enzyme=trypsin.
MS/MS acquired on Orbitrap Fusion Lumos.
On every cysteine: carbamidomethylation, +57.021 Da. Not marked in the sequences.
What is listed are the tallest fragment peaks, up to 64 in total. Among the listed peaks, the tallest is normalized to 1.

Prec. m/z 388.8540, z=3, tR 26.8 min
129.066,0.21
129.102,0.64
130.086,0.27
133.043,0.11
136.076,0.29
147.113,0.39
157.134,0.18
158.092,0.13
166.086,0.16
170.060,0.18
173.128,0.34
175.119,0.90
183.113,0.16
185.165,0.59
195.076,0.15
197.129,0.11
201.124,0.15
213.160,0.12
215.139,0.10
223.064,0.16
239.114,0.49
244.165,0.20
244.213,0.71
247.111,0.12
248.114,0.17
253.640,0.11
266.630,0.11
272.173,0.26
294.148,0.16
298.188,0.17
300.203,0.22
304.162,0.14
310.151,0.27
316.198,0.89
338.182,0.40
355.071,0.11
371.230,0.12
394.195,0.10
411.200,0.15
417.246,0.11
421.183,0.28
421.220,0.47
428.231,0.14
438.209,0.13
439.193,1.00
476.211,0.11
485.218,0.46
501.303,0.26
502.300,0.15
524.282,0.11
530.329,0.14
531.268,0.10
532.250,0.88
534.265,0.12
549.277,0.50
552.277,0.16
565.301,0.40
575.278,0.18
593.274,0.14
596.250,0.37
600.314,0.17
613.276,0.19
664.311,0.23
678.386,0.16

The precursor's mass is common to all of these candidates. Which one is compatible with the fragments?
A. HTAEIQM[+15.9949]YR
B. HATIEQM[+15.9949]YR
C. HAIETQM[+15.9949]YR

The answer is A.

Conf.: 99%
Peak labels:
y1: 175.119
y2: 338.182
y3: 485.218
y4: 613.276
b2: 239.114
b3: 310.151
b4: 439.193
b5: 552.277
y1-NH3: 158.092
y3-CH4SO: 421.220
y4-CH4SO: 549.277
y4-NH3: 596.250
b4-H2O: 421.183
b5-H2O: 534.265
a4: 411.200
a5: 524.282
immonium Y: 136.076